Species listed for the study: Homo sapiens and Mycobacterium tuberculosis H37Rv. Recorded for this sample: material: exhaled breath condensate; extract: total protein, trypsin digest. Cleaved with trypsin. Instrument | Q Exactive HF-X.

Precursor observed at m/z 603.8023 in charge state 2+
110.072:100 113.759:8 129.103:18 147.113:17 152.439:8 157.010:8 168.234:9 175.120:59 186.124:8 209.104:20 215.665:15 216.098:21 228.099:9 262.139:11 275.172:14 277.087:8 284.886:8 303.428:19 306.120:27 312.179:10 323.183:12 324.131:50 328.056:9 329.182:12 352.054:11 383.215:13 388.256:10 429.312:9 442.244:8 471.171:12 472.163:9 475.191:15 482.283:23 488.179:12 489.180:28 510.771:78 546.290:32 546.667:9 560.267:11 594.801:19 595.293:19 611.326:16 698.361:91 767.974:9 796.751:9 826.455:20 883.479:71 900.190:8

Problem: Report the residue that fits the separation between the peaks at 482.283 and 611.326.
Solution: The gap comes to 129.043. The residue that fits is glutamate (E), residue mass 129.043.

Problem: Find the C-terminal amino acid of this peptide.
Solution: Arginine, written R.

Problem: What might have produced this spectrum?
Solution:
#1 DAHK[+57.0215]SEVAHR [fairly high, 90%]

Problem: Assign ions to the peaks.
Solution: immonium H (110.072) | y1 (175.120) | internal AH (209.104) | b3-H2O (306.120) | y2 (312.179) | internal HK[+57.0215] (323.183) | b3 (324.131) | y3 (383.215) | y7(2+) (442.244) | y4 (482.283) | y8(2+) (510.771) | y9(2+) (546.290) | prec-H2O(2+) (594.801) | prec-NH3(2+) (595.293) | y5 (611.326) | y6 (698.361) | y7 (883.479)